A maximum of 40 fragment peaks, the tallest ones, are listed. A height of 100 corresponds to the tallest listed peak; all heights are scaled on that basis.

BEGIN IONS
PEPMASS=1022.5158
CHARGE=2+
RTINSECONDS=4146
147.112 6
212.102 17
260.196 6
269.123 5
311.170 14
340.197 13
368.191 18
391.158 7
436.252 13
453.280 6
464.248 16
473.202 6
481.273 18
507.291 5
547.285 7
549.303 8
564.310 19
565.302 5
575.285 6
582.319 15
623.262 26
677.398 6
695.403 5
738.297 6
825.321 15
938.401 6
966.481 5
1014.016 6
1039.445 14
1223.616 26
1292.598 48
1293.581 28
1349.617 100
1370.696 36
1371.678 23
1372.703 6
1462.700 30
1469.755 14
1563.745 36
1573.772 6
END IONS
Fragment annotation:
y1+ 147.11
y5+ 623.26
y6+ 738.30
y7+ 825.32
y8+ 938.40
y9+ 1039.45
y12+ 1292.60
y13+ 1349.62
y14+ 1462.70
y15+ 1563.75
b5+ 481.27
b6+ 582.32
b7+ 695.40
b5-NH3+ 464.25
b6-H2O+ 564.31
b6-NH3+ 565.30
b7-H2O+ 677.40
a5+ 453.28
precursor-NH3++ 1014.02
PN internal 212.10
GPN internal 269.12
PNV internal 311.17
GPNV internal 368.19
Possible identities: {"IGPNVTIGPGVTLSDGC[+57.0215]C[+57.0215]VK": "high"}
Modifications: carbamidomethylation on C17 and carbamidomethylation on C18
Chemical formula: C86H146N24O29S2
Calculated monoisotopic mass: 2043.0129 Da
Mass error: +2.0 ppm
Explained intensity: 67%
Precursor neutral mass: 2043.017 Da
Further peaks fit a co-eluting peptide: LAQDFVFGETNKSEAFLK, 2+, precursor 1022.52. Ions: y2+ 260.20, b5+ 575.29, y11+ 1223.62, y12+ 1370.70, y13+ 1469.76

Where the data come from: The sample derives from Nasonia vitripennis. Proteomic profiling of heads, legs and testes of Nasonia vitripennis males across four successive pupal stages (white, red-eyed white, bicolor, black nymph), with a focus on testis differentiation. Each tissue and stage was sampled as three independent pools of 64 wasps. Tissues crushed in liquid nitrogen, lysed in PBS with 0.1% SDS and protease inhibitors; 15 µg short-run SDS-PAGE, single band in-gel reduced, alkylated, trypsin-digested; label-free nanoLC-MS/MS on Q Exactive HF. Enzymatic digestion was performed using trypsin. Acquisition was done on Q Exactive HF.